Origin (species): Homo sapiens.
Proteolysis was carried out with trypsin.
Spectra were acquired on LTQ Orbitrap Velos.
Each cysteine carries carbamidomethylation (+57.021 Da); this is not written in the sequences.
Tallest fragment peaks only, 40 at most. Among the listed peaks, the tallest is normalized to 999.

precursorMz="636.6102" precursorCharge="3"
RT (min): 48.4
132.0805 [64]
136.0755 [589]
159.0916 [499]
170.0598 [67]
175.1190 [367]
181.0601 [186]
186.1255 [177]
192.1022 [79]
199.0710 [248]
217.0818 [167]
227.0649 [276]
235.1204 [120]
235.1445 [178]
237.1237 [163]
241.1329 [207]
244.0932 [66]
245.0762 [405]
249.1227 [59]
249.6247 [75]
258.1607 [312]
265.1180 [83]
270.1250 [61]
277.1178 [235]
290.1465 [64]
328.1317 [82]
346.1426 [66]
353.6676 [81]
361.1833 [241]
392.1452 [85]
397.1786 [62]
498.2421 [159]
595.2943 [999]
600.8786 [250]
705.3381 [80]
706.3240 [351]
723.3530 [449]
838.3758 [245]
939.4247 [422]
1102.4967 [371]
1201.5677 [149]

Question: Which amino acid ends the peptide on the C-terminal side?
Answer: Arginine, written R.

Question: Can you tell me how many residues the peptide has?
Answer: Its length is 15 residues.

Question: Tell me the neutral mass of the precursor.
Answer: 1906.809 Da [(m/z − 1.00728) × 3].

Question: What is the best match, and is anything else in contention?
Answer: EDFEWVYTDQPHADR
Match probability: 99%

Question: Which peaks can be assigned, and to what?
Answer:
136.0755,immonium Y
159.0916,immonium W
175.1190,y1+
217.0818,a2+
227.0649,b2-H2O+
235.1204,internal-PH
237.1237,internal-YT-CO
244.0932,internal-DQ
245.0762,b2+
249.1227,internal-FE-CO
249.6247,y4++
265.1180,internal-YT
277.1178,internal-FE
290.1465,y2+
353.6676,y6-NH3++
361.1833,y3+
392.1452,b3+
498.2421,y4+
595.2943,y5+
705.3381,y6-H2O+
706.3240,y6-NH3+
723.3530,y6+
838.3758,y7+
939.4247,y8+
1102.4967,y9+
1201.5677,y10+

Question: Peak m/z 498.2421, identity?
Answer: m/z 498.2421 is identified as y4+, representing the last 4 residues (HADR), charge 1+.

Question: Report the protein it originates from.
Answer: Sphingolipid delta(4)-desaturase DES1 (DEGS1, O15121), residues 8 to 22.